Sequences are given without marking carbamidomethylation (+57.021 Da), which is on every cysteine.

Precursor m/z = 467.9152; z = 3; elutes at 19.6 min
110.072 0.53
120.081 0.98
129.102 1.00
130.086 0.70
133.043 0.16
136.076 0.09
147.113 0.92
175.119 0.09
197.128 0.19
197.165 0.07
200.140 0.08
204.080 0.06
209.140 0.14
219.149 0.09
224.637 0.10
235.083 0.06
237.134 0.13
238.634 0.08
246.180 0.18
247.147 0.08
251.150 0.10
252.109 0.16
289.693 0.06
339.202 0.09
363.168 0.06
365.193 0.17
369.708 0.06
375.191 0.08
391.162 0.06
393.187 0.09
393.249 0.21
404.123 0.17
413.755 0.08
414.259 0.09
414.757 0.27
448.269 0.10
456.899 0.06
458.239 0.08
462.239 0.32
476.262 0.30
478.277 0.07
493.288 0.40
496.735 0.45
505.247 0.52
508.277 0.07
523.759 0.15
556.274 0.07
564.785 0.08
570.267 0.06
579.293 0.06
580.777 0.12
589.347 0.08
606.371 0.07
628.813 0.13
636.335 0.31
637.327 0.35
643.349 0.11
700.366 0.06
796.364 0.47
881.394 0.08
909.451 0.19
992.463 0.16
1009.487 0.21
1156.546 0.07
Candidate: KLNHLCGADFVK, firm, 99%
Mods: only the fixed ones | Calculated monoisotopic mass: 1400.7235 Da | Explained intensity: 82% | Bond coverage: 10 of 11 | Organism: Homo sapiens | Residues the ladder does not order: G7-A8
Fragment annotation: [(110.072, "H immonium"), (120.081, "F immonium"), (129.102, "y1-H2O"), (130.086, "y1-NH3"), (133.043, "C(cam) immonium"), (147.113, "y1"), (197.128, "y3(2+)"), (238.634, "b4-NH3(2+)"), (246.180, "y2"), (247.147, "b4(2+)"), (251.150, "int(HL)"), (252.109, "int(NH)"), (339.202, "b3-NH3"), (365.193, "int(LNH)"), (375.191, "b6-NH3(2+)"), (391.162, "int(GADF)"), (393.249, "y3"), (404.123, "int(CGAD)"), (462.239, "precursor-NH3(3+)"), (476.262, "b4-NH3"), (478.277, "int(LNHL)"), (493.288, "b4"), (496.735, "b9-NH3(2+)"), (505.247, "b9(2+)"), (508.277, "y4"), (523.759, "y9(2+)"), (570.267, "b10-NH3(2+)"), (580.777, "y10(2+)"), (589.347, "b5-NH3"), (606.371, "b5"), (628.813, "y11-NH3(2+)"), (636.335, "y6"), (637.327, "y11(2+)"), (796.364, "y7"), (909.451, "y8"), (992.463, "b9-NH3"), (1009.487, "b9"), (1156.546, "b10")]

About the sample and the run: Sample origin: Homo sapiens. Conditions of this sample: run type: fraction series; strain: Hep3B; material: cells; health: hepatocellular carcinoma; method: Q Exactive, data-dependent LC-MS/MS; fraction: fraction 8. Ions fragmented via HCD.